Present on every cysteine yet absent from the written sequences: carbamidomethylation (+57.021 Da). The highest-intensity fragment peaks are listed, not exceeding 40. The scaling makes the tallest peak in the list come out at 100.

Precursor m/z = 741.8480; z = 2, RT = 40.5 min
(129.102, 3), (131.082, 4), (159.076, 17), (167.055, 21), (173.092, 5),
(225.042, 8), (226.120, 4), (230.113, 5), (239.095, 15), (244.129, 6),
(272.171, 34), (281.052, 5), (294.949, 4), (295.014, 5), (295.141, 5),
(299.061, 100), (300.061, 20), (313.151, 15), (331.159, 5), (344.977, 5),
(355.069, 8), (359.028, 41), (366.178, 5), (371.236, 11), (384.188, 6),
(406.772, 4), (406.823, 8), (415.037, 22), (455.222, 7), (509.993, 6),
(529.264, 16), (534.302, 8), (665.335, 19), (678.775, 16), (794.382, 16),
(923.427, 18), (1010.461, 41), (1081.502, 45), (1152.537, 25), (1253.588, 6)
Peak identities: 1081.502 [y9], 1010.461 [y8], 272.171 [y2], 1152.537 [y10], 665.335 [y5], 923.427 [y7], 159.076 [b2], 794.382 [y6], 313.151 [b4-18], 371.236 [y3], 534.302 [y4], 455.222 [b6-18], 244.129 [internal-AAT], 384.188 [b5-18], 1253.588 [y11], 173.092 [internal-AT], 331.159 [b4], 230.113 [b3], 226.120 [internal-AAT-18], 131.082 [a2]
Call: SAATAASEEMYVPR, confident, 99%
PTMs: none | Formula: C62H99N17O23S | Precursor error: -0.4 ppm | Matched intensity: 48% | Bonds covered: 11 of 13 | Precursor neutral mass: 1481.681 Da | Order not fixed by the main ion series: S1-A2, P13-R14

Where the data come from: The specimen is from Homo sapiens. Fragmentation: HCD.